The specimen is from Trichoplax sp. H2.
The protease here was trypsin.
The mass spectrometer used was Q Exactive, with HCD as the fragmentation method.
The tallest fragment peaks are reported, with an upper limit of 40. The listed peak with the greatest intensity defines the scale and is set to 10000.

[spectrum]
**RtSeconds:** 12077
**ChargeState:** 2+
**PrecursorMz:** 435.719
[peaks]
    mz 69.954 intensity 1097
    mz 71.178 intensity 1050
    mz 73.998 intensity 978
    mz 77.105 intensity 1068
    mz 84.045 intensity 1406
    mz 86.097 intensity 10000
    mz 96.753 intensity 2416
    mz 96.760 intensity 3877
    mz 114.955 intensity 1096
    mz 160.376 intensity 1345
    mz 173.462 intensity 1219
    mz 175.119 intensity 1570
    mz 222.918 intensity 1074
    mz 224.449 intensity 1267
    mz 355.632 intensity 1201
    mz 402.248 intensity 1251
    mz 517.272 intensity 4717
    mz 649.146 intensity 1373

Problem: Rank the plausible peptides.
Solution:
- [Gln->pyro-Glu]-QELDNLR (0.95)

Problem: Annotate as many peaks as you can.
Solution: 175.119: y1, 402.248: y3, 517.272: y4, 84.045: a1, 86.097: imm(L/I)

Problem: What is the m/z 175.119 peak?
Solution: m/z 175.119 is y1: the last residue (R), charge 1+.

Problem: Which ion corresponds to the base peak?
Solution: That's imm(L/I) at m/z 86.097, in other words the immonium ion of leucine or isoleucine.

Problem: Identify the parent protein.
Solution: phosphoenolpyruvate carboxykinase (GTP) (TRIADDRAFT_49773, B3RIR2, Trichoplax adhaerens), residues 596 to 602.

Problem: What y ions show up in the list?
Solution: y1, y3 and y4.